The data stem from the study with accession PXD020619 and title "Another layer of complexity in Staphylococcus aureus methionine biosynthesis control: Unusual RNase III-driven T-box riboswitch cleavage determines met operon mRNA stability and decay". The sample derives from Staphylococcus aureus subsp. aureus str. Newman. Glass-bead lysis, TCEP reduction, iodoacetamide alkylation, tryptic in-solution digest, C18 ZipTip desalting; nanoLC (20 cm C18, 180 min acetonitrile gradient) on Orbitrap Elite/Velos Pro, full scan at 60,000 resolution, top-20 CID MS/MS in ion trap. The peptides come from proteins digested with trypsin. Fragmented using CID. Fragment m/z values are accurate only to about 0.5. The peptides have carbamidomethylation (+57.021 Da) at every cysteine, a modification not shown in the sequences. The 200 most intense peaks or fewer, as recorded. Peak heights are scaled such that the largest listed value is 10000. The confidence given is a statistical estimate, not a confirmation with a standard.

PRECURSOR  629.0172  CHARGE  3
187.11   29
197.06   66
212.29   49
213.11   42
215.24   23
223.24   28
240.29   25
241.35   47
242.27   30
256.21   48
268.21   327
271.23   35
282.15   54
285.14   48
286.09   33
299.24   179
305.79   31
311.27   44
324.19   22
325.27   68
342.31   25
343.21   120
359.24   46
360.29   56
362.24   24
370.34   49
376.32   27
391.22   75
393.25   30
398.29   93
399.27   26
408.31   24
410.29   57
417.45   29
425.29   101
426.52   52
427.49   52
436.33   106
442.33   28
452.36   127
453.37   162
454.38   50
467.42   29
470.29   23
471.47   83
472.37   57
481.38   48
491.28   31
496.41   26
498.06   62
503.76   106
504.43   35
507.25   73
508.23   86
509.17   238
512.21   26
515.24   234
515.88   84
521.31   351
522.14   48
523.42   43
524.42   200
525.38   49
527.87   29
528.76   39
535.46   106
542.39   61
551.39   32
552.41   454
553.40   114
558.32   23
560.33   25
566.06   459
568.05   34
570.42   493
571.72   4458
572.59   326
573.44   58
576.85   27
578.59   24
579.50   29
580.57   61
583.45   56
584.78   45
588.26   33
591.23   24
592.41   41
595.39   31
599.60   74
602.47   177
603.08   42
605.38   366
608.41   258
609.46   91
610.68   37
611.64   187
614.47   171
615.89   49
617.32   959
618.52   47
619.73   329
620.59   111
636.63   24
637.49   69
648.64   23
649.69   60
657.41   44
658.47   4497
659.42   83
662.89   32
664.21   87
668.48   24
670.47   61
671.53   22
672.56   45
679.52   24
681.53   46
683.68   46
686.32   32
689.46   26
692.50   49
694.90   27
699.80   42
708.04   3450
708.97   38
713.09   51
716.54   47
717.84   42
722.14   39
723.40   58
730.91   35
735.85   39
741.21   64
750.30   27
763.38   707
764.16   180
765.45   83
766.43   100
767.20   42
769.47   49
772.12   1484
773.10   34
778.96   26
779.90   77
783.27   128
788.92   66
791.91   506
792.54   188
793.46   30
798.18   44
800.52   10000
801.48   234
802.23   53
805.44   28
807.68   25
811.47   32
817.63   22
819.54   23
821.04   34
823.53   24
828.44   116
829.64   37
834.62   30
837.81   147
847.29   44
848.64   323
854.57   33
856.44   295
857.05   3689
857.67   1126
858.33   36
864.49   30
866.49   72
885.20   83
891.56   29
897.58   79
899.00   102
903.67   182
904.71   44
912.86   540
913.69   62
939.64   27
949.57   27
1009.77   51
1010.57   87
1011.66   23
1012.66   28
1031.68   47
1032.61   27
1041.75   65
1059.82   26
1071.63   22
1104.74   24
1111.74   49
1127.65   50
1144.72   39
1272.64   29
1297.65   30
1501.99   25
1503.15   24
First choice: ATIGQVGNLQHELVNVGK[+8.0142]
P(correct): 99%
Other contenders: n/a
Modified residues: a heavy SILAC label on K18; Error: -0.6 ppm; Share of listed intensity explained: 65%; From protein: Large ribosomal subunit protein uL2 (rplB, A6QJ89); Position in protein: 190-207; Species: Staphylococcus aureus; Measured neutral mass: 1884.030 Da
Ion assignments: 658.47: y12^2; 708.04: y13^2 +V; 772.12: y14^2 +Q; 515.24: y14^3; 800.52: y15^2 +G; 857.05: y16^2 +I; 571.72: y16^3; 605.38: y17^3 +T; 570.42: b6; 268.21: b3-H2O; 552.41: b6-H2O; 553.40: b6-H2O iso1